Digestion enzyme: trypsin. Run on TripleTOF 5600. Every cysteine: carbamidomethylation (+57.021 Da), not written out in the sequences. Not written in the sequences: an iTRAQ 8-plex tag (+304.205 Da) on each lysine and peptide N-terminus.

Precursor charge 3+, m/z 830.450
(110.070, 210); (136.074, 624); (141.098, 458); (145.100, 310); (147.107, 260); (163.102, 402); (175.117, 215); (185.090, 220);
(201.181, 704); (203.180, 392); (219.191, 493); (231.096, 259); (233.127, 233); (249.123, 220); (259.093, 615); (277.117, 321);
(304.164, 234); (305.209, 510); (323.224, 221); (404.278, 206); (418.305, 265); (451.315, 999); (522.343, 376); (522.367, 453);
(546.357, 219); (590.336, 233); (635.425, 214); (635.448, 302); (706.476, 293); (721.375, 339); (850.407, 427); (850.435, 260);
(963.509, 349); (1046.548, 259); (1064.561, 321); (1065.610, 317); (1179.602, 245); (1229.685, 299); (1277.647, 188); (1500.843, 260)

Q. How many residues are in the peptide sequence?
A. Residue count: 17.

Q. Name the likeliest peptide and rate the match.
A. PSTMEITNVTEFEAIAK, almost certain, 99%

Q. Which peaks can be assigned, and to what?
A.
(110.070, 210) [?]; (136.074, 624) [?]; (141.098, 458) [?]; (145.100, 310) [?]; (147.107, 260) [?]; (163.102, 402) [?]; (175.117, 215) [?]; (185.090, 220) [?];
(201.181, 704) [?]; (203.180, 392) [?]; (219.191, 493) [?]; (231.096, 259) [?]; (233.127, 233) [?]; (249.123, 220) [?]; (259.093, 615) [?]; (277.117, 321) [?];
(304.164, 234) [?]; (305.209, 510) [intact tag]; (323.224, 221) [?]; (404.278, 206) [?]; (418.305, 265) [?]; (451.315, 999) [y1]; (522.343, 376) [?]; (522.367, 453) [?];
(546.357, 219) [?]; (590.336, 233) [b3]; (635.425, 214) [?]; (635.448, 302) [y3]; (706.476, 293) [y4]; (721.375, 339) [b4]; (850.407, 427) [?]; (850.435, 260) [b5];
(963.509, 349) [b6]; (1046.548, 259) [b7-H2O]; (1064.561, 321) [b7]; (1065.610, 317) [?]; (1179.602, 245) [?]; (1229.685, 299) [?]; (1277.647, 188) [b9]; (1500.843, 260) [?]

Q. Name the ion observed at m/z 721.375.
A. At m/z 721.375: b4, corresponding to the first 4 residues (PSTM), charge 1+.

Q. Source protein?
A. (S)-2-hydroxy-acid oxidase (Ahy_B03g061888, A0A444ZSC4), residues 88 to 104 (shared; other genes: 1).